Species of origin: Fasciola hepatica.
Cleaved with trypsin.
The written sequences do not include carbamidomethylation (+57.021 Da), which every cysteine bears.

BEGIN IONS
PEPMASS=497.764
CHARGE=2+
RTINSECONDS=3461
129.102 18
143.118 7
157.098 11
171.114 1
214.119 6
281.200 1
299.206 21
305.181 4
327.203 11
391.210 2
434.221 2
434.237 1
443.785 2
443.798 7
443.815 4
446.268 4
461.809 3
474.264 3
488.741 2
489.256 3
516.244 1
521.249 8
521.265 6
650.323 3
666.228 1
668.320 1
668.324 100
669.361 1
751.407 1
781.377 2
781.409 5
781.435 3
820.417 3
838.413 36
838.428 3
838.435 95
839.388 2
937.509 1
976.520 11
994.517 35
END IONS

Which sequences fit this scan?
- GVGIFSEGTK: secure

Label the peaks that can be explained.
y3 = 305.181, y4 = 434.221, y5 = 521.249, y6 = 668.324, y7 = 781.409, y7^2 = 391.210, y8 = 838.428, y9 = 937.509, b2 = 157.098, b3 = 214.119, b4 = 327.203, b5 = 474.264, y6-18 = 650.323, y8-18 = 820.417, a2 = 129.102, a4 = 299.206, precursor-17^2 = 489.256, precursor = 994.517, internal GI-28 = 143.118, internal GI = 171.114

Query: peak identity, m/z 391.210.
At m/z 391.210 the ion is y7^2, which denotes the last 7 residues (IFSEGTK), charge 2+.

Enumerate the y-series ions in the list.
y3, y4, y5, y6, y7, y8 and y9.